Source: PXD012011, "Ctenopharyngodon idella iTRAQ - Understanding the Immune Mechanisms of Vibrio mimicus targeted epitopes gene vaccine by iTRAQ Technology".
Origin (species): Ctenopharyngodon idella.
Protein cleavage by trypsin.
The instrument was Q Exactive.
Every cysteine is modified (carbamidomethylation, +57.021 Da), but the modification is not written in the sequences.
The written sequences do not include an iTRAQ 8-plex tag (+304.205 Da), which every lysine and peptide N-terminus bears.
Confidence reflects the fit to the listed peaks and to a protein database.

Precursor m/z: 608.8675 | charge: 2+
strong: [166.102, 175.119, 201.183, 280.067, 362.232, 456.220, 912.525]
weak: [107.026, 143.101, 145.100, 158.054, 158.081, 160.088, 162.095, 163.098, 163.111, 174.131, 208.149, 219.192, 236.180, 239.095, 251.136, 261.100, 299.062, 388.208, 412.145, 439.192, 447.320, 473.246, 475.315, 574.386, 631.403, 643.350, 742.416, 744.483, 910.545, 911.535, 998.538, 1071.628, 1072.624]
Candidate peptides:
  GIVGLP[+15.9949]GQR | 70%
Neutral mass: 1215.720 Da
Fragment matches:
y4-NH3: 456.220
b1: 362.232
y1: 175.119
b2: 475.315
y7: 742.416
y6: 643.350
y4: 473.246
b4: 631.403
a2: 447.320
b3: 574.386
b5: 744.483